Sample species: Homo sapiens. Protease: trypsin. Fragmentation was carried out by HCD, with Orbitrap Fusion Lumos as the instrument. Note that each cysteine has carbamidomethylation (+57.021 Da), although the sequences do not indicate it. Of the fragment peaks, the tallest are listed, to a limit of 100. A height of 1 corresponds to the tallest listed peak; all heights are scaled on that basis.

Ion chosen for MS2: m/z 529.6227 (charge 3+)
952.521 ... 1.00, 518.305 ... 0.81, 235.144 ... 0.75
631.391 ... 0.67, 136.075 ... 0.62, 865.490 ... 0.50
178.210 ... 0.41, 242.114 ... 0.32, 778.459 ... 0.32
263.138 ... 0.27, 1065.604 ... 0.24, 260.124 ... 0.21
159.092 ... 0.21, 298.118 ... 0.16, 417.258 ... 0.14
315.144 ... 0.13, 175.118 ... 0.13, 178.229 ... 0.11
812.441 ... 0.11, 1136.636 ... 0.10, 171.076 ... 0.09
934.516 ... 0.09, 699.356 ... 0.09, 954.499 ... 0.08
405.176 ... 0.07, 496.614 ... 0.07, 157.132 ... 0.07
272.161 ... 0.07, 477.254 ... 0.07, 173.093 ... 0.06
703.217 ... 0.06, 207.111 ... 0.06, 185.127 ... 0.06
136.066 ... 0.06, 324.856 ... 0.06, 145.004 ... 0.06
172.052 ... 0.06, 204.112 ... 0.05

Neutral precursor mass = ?
Neutral mass: 1585.846 Da; formula: (m/z − 1.00728) × 3.

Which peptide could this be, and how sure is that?
VYSTALSSFLTK(gg)R - high

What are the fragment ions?
- Imm-Y, 136.075
- internal-AL-CO, 157.132
- internal-TA, 173.093
- y1, 175.118
- internal-AL, 185.127
- a2, 235.144
- internal-STA-H2O, 242.114
- internal-STA, 260.124
- b2, 263.138
- internal-ALS, 272.161
- y2, 417.258
- y3, 518.305
- y4, 631.391
- y5, 778.459
- y6, 865.490
- y7-H2O, 934.516
- y7, 952.521
- y8, 1065.604
- y9, 1136.636

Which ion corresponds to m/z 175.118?
The peak at m/z 175.118 comes from y1, that is, the last residue (R), charge 1+.

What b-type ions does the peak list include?
b2.

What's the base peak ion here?
Ion y7 is the peak at m/z 952.521: the last 7 residues (SSFLTKR), charge 1+.

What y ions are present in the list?
y1, y2, y3, y4, y5, y6, y7, y8 and y9.